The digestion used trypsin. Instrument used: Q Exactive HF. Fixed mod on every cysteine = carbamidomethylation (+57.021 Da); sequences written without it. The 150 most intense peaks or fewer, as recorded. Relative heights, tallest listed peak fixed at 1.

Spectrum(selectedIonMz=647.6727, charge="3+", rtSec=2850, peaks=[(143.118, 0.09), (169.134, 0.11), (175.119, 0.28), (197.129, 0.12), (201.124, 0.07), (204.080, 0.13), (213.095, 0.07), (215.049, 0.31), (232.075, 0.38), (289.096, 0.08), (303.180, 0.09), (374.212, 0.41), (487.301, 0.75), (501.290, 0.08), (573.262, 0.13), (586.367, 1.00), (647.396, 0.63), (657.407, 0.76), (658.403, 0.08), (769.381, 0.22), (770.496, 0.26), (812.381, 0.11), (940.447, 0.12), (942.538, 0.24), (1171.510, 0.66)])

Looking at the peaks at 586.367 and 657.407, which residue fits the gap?
The gap amounts to 71.040; the matching residue is alanine (A) at residue mass 71.037.

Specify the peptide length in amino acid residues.
The peptide is 18 residues long.

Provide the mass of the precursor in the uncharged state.
Multiplying (m/z − 1.00728) by 3 gives a neutral mass of 1939.996 Da.

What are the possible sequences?
ACQGRPVTEGDLAVLAQR [confident]

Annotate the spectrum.
586.367 = y5, 657.407 = y6, 487.301 = y4, 1171.510 = b11, 374.212 = y3, 232.075 = b2, 175.119 = y1, 770.496 = y7, 942.538 = y9, 769.381 = b7, 573.262 = b5, 204.080 = a2, 197.129 = PV internal, 169.134 = PV-CO internal, 303.180 = y2, 289.096 = CQ internal, 201.124 = VT internal

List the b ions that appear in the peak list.
b2, b5, b7 and b11.

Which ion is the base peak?
Ion: y5. m/z: 586.367. Corresponds to the last 5 residues (VLAQR), charge 1+.

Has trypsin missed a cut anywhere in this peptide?
The peptide contains none.